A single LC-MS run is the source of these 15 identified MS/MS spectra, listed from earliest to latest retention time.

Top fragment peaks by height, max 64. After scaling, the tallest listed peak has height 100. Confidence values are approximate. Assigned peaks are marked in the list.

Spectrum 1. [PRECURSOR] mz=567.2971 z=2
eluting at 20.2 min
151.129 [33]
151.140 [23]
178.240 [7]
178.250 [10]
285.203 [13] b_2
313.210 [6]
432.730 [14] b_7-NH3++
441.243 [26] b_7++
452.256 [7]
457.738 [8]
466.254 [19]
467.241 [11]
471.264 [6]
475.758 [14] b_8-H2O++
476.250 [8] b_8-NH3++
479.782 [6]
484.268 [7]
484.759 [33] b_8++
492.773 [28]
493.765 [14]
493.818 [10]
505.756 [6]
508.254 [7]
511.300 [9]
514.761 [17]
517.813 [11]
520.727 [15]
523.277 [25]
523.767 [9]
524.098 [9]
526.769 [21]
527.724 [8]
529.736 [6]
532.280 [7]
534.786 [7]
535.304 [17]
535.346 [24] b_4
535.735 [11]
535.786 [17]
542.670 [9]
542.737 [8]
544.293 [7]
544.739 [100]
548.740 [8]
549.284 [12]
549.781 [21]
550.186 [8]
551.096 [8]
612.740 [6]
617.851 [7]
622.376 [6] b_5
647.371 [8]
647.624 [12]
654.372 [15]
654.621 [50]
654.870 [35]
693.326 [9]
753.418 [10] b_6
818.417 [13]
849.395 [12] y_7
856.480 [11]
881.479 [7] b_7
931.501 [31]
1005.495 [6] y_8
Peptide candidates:
- KRHLSMQSF (99%)

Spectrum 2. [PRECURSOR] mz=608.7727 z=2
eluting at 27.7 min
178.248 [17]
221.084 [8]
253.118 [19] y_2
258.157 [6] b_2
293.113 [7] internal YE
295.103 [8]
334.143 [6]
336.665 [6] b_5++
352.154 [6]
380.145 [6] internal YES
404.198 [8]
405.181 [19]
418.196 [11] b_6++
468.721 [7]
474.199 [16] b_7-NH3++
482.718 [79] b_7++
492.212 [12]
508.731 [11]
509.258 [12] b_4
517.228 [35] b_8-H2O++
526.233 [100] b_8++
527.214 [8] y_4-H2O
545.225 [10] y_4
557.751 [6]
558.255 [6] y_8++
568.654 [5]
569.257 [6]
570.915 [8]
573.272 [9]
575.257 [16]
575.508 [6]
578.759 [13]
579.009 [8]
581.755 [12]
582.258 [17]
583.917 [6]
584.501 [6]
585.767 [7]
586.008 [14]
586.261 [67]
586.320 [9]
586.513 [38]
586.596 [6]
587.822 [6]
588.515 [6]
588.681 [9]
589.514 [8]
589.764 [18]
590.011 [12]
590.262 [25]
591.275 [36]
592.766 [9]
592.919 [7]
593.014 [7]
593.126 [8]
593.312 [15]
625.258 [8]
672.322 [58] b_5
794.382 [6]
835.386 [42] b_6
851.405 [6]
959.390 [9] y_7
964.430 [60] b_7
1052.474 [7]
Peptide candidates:
- TRHNYYESF (99%)

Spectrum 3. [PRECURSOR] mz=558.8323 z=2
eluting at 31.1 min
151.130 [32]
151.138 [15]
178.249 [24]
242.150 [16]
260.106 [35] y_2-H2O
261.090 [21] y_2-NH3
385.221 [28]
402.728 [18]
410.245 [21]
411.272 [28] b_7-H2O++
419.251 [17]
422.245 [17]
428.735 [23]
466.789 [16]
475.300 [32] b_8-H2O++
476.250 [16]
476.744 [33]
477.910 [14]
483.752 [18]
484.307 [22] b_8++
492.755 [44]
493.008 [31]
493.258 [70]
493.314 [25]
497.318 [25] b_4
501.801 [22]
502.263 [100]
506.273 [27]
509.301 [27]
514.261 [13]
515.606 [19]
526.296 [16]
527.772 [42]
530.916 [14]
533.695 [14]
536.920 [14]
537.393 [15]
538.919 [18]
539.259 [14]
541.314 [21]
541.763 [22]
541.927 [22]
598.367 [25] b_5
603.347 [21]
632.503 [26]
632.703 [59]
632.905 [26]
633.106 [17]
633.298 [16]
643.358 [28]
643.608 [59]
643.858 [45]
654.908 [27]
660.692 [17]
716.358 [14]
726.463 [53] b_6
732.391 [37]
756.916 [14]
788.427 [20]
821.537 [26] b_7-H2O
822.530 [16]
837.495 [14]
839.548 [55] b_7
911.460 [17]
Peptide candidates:
- QRIVTKLQM (99%)

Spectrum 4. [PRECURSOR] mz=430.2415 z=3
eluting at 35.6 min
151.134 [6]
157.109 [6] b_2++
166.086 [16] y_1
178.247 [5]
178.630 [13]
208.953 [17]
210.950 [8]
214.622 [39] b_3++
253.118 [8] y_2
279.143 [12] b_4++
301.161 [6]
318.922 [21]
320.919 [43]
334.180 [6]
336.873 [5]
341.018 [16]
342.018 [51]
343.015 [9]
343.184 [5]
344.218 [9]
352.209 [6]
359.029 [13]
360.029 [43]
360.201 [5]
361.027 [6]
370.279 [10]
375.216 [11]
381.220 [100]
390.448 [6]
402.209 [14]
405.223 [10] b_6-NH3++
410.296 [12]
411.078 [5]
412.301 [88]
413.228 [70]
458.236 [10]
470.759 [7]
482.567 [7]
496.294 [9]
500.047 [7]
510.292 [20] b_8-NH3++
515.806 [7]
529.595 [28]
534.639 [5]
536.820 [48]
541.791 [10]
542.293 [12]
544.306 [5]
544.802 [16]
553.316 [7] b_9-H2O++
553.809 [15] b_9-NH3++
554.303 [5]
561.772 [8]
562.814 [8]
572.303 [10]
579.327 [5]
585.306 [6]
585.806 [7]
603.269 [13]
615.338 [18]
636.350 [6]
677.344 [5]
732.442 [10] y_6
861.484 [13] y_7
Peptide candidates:
- RRDEIRPLSF (99%)

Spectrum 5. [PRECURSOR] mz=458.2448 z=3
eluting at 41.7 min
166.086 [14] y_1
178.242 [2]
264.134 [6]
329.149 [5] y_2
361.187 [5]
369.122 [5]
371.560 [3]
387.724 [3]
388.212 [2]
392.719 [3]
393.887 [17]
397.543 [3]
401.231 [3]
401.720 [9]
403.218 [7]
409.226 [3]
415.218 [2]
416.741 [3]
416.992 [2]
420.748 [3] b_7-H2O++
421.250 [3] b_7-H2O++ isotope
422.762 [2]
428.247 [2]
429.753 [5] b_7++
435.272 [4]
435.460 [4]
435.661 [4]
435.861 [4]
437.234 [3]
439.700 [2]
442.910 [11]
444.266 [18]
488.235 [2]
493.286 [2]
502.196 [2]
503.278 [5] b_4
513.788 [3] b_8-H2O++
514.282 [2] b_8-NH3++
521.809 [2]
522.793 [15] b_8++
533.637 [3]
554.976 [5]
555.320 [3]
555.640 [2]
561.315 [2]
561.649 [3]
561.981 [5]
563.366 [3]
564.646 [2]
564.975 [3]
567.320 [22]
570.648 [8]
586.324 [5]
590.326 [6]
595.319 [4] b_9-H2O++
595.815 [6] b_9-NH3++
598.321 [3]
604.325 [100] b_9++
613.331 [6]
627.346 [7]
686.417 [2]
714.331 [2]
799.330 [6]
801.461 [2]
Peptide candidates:
- SRMKNKLWYF (90%)
Another precursor seems to contribute: AMPDSPAEV, 2+, precursor 458.71. Ions: y_4 415.218, b_5 502.196, y_7 714.331, b_8 799.330

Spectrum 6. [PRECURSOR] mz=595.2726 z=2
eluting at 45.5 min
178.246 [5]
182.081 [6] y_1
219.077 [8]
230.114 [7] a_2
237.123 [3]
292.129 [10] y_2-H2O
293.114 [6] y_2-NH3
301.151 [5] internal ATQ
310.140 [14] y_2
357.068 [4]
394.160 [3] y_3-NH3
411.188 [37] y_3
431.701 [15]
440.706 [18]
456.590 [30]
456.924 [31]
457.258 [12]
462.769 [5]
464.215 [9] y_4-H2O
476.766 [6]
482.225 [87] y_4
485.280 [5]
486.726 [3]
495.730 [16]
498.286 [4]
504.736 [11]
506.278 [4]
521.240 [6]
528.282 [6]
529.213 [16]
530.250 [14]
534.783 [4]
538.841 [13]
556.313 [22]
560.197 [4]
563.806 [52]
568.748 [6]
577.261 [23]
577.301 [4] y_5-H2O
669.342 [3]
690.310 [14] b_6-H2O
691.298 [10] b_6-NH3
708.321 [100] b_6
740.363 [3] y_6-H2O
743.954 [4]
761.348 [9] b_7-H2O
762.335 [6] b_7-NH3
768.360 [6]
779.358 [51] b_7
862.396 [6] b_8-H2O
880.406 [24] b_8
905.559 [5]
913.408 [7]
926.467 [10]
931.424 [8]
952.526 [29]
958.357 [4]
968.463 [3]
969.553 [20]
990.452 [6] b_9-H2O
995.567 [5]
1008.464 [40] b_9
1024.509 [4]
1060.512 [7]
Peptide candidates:
- QESSYIATQY (90%)

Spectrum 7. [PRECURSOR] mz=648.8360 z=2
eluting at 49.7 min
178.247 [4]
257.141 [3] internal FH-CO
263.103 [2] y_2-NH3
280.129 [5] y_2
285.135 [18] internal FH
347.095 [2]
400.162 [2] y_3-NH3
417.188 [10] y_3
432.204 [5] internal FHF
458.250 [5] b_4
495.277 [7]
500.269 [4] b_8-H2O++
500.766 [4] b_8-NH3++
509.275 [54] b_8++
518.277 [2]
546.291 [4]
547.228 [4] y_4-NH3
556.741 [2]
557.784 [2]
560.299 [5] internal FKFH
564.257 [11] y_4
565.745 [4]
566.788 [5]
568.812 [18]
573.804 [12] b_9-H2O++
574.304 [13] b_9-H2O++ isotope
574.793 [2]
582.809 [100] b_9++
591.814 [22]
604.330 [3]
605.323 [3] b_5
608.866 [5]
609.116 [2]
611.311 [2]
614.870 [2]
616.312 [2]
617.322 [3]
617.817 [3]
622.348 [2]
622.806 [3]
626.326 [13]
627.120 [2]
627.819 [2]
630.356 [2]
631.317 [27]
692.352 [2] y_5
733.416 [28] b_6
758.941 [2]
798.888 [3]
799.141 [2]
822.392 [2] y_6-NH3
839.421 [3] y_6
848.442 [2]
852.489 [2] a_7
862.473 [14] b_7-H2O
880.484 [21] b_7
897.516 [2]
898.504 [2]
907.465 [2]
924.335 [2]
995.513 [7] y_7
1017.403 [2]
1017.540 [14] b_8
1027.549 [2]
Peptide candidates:
- GPFRFKFHFN (99%)

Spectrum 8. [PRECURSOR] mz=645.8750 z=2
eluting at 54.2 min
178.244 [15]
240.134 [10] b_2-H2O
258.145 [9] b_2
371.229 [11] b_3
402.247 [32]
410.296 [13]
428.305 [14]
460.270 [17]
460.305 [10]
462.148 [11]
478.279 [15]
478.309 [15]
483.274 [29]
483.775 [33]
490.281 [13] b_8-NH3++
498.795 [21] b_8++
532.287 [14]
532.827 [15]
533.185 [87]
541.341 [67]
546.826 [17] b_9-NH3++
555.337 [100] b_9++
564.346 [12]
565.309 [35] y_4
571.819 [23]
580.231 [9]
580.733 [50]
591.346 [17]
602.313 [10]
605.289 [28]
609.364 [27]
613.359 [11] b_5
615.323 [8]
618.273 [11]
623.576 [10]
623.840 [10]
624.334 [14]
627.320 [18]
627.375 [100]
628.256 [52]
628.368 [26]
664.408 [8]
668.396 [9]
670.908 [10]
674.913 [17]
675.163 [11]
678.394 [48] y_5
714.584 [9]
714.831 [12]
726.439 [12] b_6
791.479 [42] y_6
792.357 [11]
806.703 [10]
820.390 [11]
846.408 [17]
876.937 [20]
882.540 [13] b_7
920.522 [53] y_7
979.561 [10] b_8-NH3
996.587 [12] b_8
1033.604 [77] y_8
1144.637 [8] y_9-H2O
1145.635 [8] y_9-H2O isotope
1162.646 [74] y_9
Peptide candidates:
- KEIEILRNLY (99%)

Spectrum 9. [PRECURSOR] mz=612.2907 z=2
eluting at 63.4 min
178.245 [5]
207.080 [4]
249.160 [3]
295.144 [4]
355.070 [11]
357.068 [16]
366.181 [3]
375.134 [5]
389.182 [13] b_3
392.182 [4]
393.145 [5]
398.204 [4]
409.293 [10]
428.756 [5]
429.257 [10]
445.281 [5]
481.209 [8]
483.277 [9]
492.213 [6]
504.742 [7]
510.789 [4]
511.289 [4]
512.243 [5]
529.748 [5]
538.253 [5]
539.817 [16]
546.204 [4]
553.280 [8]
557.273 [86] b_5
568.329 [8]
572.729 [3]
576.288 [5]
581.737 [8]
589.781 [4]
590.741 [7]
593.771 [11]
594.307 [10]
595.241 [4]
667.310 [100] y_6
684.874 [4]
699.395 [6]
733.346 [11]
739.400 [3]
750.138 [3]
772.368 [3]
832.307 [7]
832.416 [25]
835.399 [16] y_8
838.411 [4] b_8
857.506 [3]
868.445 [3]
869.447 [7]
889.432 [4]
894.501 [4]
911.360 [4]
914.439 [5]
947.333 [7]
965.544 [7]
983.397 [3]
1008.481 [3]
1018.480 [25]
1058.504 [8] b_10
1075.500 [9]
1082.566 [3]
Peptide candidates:
- PYQPAPPSGYF (90%)

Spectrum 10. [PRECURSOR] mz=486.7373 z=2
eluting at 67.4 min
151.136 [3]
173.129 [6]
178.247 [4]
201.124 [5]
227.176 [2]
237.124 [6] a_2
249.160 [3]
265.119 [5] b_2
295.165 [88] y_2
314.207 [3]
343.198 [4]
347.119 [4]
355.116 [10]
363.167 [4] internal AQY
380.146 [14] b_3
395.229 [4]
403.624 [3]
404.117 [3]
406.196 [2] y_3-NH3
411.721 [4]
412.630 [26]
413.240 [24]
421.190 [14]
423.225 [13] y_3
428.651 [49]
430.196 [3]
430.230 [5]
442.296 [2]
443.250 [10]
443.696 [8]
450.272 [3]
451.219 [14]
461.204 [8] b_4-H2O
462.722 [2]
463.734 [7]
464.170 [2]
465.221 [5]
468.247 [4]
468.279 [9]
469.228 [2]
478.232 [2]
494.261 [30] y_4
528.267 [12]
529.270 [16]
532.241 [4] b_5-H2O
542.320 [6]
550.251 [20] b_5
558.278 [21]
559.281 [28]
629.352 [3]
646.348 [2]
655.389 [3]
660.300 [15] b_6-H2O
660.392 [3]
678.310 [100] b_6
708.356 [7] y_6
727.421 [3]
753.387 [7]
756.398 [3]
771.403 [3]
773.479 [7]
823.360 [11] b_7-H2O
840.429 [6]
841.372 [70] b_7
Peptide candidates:
- TYDVAQYI (99%)
Another precursor seems to contribute: SILEDPPSI, 2+, precursor 485.76. Ions: b_2 201.124, b_3 314.207, y_4 413.240, b_4 443.250, y_5 528.267, b_5 558.278

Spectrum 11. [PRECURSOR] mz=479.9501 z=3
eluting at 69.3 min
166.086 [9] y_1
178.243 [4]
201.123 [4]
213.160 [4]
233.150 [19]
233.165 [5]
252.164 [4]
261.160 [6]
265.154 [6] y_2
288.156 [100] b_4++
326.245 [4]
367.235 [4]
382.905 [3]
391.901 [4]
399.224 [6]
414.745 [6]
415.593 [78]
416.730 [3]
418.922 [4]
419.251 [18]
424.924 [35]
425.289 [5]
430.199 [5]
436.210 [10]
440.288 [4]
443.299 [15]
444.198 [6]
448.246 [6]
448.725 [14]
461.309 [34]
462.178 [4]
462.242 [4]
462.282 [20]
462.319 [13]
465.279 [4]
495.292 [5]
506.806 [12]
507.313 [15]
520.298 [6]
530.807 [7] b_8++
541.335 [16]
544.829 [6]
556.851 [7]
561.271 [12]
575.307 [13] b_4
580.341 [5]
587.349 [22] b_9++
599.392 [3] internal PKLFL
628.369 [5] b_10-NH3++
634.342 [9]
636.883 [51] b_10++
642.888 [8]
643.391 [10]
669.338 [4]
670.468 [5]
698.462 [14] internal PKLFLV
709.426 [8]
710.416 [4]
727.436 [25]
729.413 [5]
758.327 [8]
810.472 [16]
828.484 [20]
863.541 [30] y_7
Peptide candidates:
- RRFDPKLFLVF (90%)
Another precursor seems to contribute: VLINTSVTL, 2+, precursor 480.29. Ions: b_2 213.160, y_2 233.150, b_3 326.245, y_4 419.251, b_4 440.288, y_5 520.298, b_5 541.335, y_6 634.342, b_7 727.436, b_8 828.484

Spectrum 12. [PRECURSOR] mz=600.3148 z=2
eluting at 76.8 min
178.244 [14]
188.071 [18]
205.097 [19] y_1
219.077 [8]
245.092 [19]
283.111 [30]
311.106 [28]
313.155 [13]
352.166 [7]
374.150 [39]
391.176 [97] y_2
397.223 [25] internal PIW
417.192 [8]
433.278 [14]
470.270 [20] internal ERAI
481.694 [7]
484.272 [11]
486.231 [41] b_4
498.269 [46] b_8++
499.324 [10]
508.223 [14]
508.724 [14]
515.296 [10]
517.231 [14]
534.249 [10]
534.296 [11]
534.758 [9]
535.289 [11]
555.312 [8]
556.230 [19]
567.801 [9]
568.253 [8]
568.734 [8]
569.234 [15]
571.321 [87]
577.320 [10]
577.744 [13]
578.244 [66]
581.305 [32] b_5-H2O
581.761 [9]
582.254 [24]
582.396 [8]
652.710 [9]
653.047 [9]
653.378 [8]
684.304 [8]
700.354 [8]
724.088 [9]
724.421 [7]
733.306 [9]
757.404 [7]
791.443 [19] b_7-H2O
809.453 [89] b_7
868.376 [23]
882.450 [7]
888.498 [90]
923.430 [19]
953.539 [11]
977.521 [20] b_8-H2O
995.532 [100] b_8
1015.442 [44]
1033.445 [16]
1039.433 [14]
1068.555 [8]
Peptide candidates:
- EERAIPIWW (90%)

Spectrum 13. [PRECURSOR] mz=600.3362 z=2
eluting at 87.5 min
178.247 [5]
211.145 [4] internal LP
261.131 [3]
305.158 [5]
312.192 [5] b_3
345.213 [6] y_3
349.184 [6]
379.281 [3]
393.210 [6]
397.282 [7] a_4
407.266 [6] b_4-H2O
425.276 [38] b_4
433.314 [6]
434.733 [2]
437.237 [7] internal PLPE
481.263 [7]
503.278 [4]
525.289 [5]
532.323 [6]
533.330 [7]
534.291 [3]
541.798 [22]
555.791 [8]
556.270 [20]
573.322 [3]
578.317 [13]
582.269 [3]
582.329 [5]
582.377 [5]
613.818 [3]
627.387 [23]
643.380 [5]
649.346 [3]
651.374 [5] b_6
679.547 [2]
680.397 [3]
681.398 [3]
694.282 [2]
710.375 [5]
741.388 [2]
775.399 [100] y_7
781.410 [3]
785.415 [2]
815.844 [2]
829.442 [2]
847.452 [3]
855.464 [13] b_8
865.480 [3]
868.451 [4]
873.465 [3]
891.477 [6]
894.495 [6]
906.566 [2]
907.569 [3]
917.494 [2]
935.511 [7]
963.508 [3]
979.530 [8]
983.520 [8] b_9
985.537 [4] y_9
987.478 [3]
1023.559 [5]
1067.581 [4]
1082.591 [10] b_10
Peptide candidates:
- TLPLPEGFQVV (99%)

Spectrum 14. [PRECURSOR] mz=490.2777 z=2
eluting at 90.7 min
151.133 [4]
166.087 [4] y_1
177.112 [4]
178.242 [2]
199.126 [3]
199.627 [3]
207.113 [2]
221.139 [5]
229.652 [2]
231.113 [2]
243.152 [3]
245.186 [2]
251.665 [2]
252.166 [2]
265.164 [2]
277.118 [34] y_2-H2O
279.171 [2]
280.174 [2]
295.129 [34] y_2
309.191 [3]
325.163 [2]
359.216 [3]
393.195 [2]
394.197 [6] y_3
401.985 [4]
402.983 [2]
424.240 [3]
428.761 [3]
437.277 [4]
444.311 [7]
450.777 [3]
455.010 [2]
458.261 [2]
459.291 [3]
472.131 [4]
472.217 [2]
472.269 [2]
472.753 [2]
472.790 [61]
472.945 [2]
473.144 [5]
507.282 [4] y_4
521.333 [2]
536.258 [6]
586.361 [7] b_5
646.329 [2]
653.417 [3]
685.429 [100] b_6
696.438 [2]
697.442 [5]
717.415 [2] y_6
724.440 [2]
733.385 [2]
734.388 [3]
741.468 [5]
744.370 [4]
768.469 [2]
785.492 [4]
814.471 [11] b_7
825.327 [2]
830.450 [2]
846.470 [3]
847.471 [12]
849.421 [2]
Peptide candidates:
- VYPILVEF (99%)

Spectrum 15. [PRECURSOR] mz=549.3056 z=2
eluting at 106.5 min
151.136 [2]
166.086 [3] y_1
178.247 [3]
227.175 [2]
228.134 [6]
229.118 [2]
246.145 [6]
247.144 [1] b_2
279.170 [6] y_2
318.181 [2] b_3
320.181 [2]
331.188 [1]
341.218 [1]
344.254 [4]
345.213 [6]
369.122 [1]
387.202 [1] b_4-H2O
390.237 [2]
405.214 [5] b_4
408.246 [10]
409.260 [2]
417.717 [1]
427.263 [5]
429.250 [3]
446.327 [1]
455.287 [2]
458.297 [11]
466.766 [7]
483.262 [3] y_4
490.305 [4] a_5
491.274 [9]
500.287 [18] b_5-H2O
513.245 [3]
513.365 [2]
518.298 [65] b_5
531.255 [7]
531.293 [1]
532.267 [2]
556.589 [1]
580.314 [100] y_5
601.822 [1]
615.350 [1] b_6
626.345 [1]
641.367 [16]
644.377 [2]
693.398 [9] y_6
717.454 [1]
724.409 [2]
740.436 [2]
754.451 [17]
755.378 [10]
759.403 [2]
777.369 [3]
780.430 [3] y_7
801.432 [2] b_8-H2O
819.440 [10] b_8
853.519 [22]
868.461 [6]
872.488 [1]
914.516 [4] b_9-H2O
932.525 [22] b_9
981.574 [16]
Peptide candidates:
- VFASLPGFLF (99%)
Another precursor seems to contribute: ILIDWLVQV, 2+, precursor 549.83. Ions: b_2 227.175, y_2 246.145, y_3 345.213, b_4 455.287, y_4 458.297, b_5 641.367, y_5 644.377, b_6 754.451, y_6 759.403, b_7 853.519, y_7 872.488, b_8 981.574

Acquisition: The material is from Homo sapiens. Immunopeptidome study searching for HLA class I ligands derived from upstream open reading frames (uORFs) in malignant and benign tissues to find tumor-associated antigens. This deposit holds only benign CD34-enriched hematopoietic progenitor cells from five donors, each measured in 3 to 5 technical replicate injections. HLA class I immunoaffinity purification with pan-HLA antibody W6/32 from CD34-enriched progenitor cells; peptides separated on 25 cm PepMap nano-LC column, 90 min gradient, Orbitrap Fusion Lumos, data-dependent top-speed CID, m/z 400–650. Conditions of this sample: material: CD34-enriched hematopoietic progenitor cells from mobilized blood; clinical group: benign (no hematological malignancy); extract: HLA class I peptides (W6/32 immunoaffinity); method: nano-LC-MS/MS, Orbitrap Fusion Lumos, CID, positive. Was there a digestion step? No, the peptides were measured without protease treatment. Precursors were fragmented using CID.